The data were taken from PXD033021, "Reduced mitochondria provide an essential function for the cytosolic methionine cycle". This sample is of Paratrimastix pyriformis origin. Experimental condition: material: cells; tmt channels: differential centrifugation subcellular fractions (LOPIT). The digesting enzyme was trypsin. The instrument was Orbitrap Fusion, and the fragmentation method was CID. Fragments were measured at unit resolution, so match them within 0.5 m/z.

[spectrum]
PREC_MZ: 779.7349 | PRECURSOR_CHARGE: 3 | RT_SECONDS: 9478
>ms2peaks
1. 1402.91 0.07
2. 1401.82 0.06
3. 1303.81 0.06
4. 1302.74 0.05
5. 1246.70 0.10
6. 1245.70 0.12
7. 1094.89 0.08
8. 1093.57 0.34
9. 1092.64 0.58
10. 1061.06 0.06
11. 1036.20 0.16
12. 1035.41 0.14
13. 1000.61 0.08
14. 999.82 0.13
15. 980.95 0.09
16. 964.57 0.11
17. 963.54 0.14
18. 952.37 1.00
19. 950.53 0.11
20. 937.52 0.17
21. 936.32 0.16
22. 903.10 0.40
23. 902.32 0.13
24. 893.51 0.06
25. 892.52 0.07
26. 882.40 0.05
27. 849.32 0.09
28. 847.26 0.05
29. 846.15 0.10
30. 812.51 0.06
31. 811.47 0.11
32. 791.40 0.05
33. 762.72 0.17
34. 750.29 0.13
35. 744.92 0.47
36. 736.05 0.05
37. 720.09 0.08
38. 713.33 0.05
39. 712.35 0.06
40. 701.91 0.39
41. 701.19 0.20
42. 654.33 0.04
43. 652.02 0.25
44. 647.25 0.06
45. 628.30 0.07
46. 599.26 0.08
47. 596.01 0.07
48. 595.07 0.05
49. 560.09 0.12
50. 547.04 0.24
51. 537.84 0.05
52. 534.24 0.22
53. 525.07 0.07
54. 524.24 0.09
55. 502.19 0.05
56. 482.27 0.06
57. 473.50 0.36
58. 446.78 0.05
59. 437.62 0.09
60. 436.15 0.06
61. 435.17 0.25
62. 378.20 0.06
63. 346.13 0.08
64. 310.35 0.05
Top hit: (tmt)-GILDYTAEPIVSSDIVGC(cam)QA - 0.99
Modified residues: a TMT 6/10/11-plex tag on the N-terminus and carbamidomethylation on C18 | Formula: C99[13C]4H166N23[15N]O35S | Error: +2.4 ppm | Explained intensity: 56% | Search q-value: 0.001 | Species: Paratrimastix pyriformis | Observed mass: 2336.183 Da | Cleavage: one end was not made by the enzyme | Stretches of unproven order: G1-D4, P9-I10, S13-D14, C18-A20
Peak labels:
ion	m/z
y3	378.20
y4	435.17
y4 isotope	436.15
y5	534.24
b8++	547.04
b4	628.30
y6	647.25
b10++	652.02
b12-H2O++	736.05
b12++	744.92
b5	791.40
b14++	846.15
y8	849.32
b6	892.52
b15++	902.32
y9	936.32
b16++	952.37
b7	963.54
b7 isotope	964.57
b17++	980.95
y10	1035.41
b8	1092.64
b8 isotope	1093.57
y12	1245.70
y12 isotope	1246.70
b10	1302.74
b11	1401.82